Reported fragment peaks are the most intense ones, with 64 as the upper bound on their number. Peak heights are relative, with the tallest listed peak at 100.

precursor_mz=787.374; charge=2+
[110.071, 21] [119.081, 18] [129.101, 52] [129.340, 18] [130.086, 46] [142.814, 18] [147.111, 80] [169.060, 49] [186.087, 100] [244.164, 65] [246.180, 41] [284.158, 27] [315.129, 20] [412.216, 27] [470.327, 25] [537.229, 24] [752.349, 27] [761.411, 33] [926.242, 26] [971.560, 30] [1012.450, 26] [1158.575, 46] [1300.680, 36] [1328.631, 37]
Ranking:
* GQETPYHGTDELVK, 0.90
Modifications: none
Formula: C68H104N18O25
Backbone bonds with an ion: 5 of 13
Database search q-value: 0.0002
Species: Nitrospira moscoviensis
Peak assignments: 186.087 is b2, 147.111 is y1, 129.101 is y1-18, 169.060 is b2-17, 130.086 is y1-17, 1158.575 is y10, 246.180 is y2, 110.071 is imm H, 315.129 is b3

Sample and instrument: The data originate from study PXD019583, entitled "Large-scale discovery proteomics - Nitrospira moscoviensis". Sample source (organism): Nitrospira moscoviensis. Recorded for this sample: run type: fraction series; strain: M-1; genome: NZ_CP011801.1; material: cells; medium: NOB mineral salts medium with nitrite; setting: membrane bioreactor, steady state; extract: soluble protein fraction, high pH reversed-phase fractionated; fraction: high pH fraction 2. The peptides come from proteins digested with trypsin. Instrument of acquisition: Q Exactive.